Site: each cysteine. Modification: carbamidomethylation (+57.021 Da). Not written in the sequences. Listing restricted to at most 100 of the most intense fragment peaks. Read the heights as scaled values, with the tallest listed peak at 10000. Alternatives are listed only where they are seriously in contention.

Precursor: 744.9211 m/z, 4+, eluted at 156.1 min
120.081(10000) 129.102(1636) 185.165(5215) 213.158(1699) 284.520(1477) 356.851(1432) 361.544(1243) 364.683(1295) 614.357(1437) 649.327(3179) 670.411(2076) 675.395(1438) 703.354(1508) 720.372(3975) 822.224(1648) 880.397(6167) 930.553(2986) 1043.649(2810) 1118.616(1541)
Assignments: 670.411 is y6, 930.553 is y8 +FL, 1043.649 is y9 +L, 213.158 is b2 +LV, 1118.616 is b9, 185.165 is a2, 120.081 is imm. F
Rank 1: LVFNRPFLMFIVDNNILFLGKVNRP (prob. 60%) / other (prob. 40%)
Precursor neutral mass: 2975.655 Da

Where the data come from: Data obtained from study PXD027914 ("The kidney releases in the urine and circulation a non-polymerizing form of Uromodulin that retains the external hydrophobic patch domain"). The sample was obtained from Homo sapiens. Sample conditions: material: urine; method: Orbitrap Exploris 480, FAIMS 3 compensation voltages, 180 min gradient. Proteolysis was carried out with trypsin. Fragmentation technique: HCD.